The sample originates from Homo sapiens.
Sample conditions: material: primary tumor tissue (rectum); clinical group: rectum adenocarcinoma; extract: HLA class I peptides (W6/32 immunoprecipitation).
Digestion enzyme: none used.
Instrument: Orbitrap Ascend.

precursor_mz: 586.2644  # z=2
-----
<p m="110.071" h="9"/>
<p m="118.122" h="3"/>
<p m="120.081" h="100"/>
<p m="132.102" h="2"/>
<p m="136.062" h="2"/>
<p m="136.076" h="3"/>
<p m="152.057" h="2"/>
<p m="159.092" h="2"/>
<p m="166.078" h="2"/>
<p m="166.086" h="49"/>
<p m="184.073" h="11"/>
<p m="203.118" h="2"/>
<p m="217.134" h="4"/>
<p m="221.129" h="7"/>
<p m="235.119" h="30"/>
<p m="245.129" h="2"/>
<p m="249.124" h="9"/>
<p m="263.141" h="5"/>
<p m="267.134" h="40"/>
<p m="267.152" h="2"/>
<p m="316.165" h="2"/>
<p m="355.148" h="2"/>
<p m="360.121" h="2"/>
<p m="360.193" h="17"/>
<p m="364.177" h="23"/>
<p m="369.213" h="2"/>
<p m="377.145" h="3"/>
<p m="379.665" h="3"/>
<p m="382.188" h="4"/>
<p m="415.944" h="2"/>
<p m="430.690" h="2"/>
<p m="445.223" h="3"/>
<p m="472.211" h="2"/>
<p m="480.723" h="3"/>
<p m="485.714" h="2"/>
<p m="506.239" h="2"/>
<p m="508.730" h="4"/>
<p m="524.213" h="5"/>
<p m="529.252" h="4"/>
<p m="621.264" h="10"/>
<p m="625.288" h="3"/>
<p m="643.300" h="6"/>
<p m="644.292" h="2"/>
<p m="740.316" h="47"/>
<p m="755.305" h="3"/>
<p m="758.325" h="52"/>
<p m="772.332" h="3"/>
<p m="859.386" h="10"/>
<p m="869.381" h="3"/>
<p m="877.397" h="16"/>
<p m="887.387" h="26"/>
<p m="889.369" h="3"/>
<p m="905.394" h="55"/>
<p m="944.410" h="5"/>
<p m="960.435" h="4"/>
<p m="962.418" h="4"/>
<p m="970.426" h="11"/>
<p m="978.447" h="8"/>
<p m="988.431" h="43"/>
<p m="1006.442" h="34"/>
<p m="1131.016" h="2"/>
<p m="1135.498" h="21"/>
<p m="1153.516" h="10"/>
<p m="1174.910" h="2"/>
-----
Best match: HPFFNDFTF (0.99)
Modifications: none
Chemical formula: C59H70N12O14
Monoisotopic mass: 1170.5134 Da
Mass error: +0.7 ppm
Share of listed intensity explained: 78%
Cleavages seen: 7 of 8
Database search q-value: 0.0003
Ions assigned: 110.071 is immonium H; 120.081 is immonium F; 166.086 is y1; 217.134 is int PF-CO; 235.119 is b2; 245.129 is int PF; 249.124 is y2-H2O; 267.134 is y2; 364.177 is b3-H2O; 377.145 is int FND; 379.665 is b6 2+; 382.188 is b3; 506.239 is int PFFN; 524.213 is int FFND; 529.252 is b4; 621.264 is int PFFND; 625.288 is b5-H2O; 643.300 is b5; 740.316 is b6-H2O; 758.325 is b6; 772.332 is y6-H2O; 877.397 is a7; 887.387 is b7-H2O; 905.394 is b7; 978.447 is a8; 988.431 is b8-H2O; 1006.442 is b8